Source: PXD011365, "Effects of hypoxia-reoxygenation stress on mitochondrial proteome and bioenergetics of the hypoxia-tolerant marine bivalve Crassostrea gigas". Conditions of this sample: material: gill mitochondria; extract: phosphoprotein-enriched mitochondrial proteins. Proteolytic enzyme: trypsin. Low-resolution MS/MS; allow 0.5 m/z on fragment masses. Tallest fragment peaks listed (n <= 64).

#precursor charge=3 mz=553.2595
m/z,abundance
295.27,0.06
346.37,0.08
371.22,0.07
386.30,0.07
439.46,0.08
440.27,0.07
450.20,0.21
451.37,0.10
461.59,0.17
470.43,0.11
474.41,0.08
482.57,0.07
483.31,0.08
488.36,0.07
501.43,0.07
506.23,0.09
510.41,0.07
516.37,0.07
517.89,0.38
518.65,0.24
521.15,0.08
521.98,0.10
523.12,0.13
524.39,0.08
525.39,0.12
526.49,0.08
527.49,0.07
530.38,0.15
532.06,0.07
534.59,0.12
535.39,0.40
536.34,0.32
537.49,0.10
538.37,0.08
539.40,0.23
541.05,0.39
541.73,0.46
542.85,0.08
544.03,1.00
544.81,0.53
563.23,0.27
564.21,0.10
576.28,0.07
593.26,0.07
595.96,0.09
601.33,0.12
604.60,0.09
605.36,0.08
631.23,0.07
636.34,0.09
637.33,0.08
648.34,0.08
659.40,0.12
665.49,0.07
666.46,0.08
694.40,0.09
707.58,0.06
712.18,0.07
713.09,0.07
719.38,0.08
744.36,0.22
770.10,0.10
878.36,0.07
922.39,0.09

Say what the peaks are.
450.20 → y3
563.23 → y4
694.40 → y5
470.43 → y8²⁺
535.39 → b4
648.34 → b5
719.38 → b6
439.46 → b8²⁺
539.40 → b10-H2O²⁺
595.96 → b11-H2O²⁺
564.21 → y4 isotope

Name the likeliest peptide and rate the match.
{"YKENIATGSMLC[Carbamidomethyl]DR": "99%"}

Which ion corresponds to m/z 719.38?
m/z 719.38 is assigned as b6, that is, the first 6 residues (YKENIA), charge 1+.

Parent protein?
VWFD domain-containing protein (A0A8W8J1J2), residues 39 to 52 (shared; other genes: 1).

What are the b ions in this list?
b4, b5, b6 and b8.

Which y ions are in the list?
y3, y4, y5 and y8.